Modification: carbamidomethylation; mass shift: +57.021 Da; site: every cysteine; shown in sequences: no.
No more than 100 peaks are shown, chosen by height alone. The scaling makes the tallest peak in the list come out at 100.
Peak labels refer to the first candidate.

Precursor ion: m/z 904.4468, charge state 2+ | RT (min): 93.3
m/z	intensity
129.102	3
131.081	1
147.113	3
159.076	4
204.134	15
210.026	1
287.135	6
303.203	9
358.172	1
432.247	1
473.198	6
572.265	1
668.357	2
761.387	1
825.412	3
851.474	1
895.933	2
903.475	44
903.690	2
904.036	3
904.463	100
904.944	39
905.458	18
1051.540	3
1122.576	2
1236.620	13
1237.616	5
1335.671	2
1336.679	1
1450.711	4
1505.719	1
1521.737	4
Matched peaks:
y1	147.11
y2	204.13
y3	303.20
y4	432.25
y7	851.47
y9	1051.54
y10	1122.58
y11	1236.62
y12	1335.67
y12²⁺	668.36
y13	1450.71
y14	1521.74
y14²⁺	761.39
y15²⁺	825.41
b2	159.08
b3	287.14
b4	358.17
b5	473.20
b6	572.27
y1-H2O	129.10
a2	131.08
p-NH3²⁺	895.93
y11 isotope	1237.62
y12 isotope	1336.68
Best match: SAQADVNAAEKQYEVGK - 99%
Modified residues: none; Elemental formula: C76H122N22O29; Calculated mass: 1806.8748 Da; Error: +2.3 ppm; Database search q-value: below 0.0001; Protein match: Agglutination protein (tolC, Q88EE6); Protein positions: 253-269; Organism: Pseudomonas putida; Neutral mass: 1806.879 Da; Stretches of unproven order: S1-A2, A9-E10, K11-Y13

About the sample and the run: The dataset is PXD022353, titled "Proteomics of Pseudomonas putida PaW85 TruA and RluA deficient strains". Sample species: Pseudomonas putida KT2440. Sample conditions: strain: PaW85 (KT2440 isogenic); material: whole cells; genotype: rluA deletion; medium: M9 glucose + casamino acids; time: mid-log phase. Protease used: trypsin. The data come from LTQ Orbitrap XL.